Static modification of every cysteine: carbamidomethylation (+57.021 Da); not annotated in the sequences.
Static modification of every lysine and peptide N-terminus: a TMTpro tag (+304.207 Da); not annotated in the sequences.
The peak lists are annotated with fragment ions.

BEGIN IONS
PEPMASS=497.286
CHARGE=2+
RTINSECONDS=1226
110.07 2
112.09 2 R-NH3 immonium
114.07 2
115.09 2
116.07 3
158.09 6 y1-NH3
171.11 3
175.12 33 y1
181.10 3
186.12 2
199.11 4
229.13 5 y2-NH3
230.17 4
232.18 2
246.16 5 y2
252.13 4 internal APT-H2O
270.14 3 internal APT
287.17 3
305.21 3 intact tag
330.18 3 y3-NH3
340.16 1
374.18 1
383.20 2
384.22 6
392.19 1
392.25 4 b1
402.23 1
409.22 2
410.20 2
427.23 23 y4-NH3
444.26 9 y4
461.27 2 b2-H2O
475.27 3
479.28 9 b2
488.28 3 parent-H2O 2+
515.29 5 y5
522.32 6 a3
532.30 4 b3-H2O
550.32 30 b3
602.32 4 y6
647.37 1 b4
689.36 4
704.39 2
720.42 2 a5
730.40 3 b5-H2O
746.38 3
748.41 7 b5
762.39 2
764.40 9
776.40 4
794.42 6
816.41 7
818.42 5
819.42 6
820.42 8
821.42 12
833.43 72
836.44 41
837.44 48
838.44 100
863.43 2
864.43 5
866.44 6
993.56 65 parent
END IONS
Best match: SSAPTAR (near certain)
PTMs: only the fixed ones
Chemical formula: C35[13C]7H73N11[15N]2O14
Monoisotopic mass: 992.5575 Da
Backbone bonds with an ion: 6 of 6
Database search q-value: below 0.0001
Protein: Pre-mRNA-processing factor 6 (Prpf6, Q91YR7)
Location: 670-676
Taxon: Mus musculus
Observed mass: 992.557 Da
Residues the ladder does not order: none

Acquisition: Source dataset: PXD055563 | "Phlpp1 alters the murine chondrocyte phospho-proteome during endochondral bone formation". Organism(s): Mus musculus. The sample: material: chondrocytes; extract: total protein (unenriched); fraction: 06. The peptides result from digestion with trypsin. The mass spectrometer used for acquisition was Orbitrap Fusion Lumos.